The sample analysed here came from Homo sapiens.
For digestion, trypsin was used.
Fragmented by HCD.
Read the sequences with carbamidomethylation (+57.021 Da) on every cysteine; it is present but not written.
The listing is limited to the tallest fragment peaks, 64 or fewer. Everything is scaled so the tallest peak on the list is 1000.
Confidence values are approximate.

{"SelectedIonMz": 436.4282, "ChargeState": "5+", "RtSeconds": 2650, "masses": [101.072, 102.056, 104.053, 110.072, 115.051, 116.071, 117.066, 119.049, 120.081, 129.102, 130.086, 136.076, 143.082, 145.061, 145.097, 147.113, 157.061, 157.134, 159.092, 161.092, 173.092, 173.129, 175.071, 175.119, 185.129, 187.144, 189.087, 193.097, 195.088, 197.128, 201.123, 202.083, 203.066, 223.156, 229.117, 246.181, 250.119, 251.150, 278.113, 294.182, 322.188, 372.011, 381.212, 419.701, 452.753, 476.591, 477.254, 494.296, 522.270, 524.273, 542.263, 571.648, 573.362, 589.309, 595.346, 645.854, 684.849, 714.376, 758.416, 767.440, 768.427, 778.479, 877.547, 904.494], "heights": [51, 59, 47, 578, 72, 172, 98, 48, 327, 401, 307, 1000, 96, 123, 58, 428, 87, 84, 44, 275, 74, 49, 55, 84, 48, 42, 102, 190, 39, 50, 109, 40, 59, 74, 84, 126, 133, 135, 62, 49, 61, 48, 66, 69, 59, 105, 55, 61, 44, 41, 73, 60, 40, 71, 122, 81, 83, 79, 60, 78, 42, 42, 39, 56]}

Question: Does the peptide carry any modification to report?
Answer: None.

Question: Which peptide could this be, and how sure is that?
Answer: TSGGYTALHLAAMHGHVEVVK 99%

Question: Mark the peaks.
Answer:
Imm-Y: 136.08
Imm-H: 110.07
y1: 147.11
y1-H2O: 129.10
y1-NH3: 130.09
a2: 161.09
internal LH: 251.15
y2: 246.18
internal SG: 145.06
internal VE-CO: 201.12
y13(3+): 476.59
b2: 189.09
internal SG-CO: 117.07
internal AA: 143.08
internal AL-CO: 157.13
internal VE: 229.12
y12(2+): 645.85
y13(2+): 714.38
y7: 767.44
internal TA: 173.09
internal LH-CO: 223.16
internal GG: 115.05
y11(2+): 589.31
internal GGY: 278.11
internal ALH: 322.19
y16(3+): 571.65
y8(2+): 452.75
Imm-E: 102.06
internal TA-CO: 145.10
y8: 904.49
y3(2+): 173.13
internal AL: 185.13
Imm-M: 104.05
internal SGG: 202.08
y5: 573.36
internal HG: 195.09